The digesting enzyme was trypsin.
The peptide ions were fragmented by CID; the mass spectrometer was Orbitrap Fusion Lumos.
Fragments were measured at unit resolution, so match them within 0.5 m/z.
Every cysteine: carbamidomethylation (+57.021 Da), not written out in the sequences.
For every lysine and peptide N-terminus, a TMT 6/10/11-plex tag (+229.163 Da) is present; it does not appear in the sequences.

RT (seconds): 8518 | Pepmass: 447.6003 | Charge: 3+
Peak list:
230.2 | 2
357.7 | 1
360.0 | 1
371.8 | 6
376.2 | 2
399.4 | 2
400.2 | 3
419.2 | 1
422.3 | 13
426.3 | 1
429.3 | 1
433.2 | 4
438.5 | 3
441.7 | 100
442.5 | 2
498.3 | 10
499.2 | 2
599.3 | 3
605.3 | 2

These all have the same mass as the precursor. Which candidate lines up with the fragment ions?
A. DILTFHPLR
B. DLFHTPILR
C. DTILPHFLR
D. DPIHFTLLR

DLFHTPILR, listed as B.

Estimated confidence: 0.99
Identified fragments: p-H2O+++ at 441.7, b5++ at 422.3, y4 at 498.3, b4++ at 371.8, y7-H2O++ at 433.2, y5 at 599.3, y4 M+1 at 499.2, b3 at 605.3